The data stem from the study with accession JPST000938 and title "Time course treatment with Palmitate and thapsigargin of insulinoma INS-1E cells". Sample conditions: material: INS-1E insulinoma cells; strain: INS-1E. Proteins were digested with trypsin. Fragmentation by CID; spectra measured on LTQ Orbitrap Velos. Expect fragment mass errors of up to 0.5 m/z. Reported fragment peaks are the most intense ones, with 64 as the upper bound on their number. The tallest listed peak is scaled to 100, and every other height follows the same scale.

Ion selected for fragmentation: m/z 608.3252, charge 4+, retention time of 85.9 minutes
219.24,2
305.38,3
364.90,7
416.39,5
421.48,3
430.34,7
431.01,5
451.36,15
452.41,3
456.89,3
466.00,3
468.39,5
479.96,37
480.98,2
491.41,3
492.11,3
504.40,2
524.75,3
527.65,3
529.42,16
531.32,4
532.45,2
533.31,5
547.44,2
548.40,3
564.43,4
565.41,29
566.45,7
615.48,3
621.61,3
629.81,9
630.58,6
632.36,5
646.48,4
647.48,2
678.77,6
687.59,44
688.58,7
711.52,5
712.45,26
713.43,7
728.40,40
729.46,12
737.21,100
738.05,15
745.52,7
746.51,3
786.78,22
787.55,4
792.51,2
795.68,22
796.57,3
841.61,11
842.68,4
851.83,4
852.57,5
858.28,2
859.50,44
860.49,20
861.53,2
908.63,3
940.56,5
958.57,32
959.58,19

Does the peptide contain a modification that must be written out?
Yes, as follows: an iTRAQ 8-plex tag on the N-terminus and an iTRAQ 8-plex tag on K15.

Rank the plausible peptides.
{"(+304.21)-YEDFVVDGFNVLYNK(+304.21)": "99%"}

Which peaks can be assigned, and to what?
y10²⁺ at 737.21, y9²⁺ at 687.59, b4 at 859.50, y3 at 728.40, b5²⁺ at 479.96, b5 at 958.57, y2 at 565.41, b3 at 712.45, y11²⁺ or b11-H2O²⁺ at 786.78, b11²⁺ at 795.68, b4 13C at 860.49, b5 13C at 959.58, b6²⁺ at 529.42, y1 at 451.36, y3 13C at 729.46, y4 at 841.61, y8²⁺ at 629.81, y2 13C at 566.45, b3 13C at 713.43, y3-NH3 at 711.52, b1 at 468.39, y4 13C at 842.68, y2-NH3 at 548.40, y1 13C at 452.41, y2-H2O at 547.44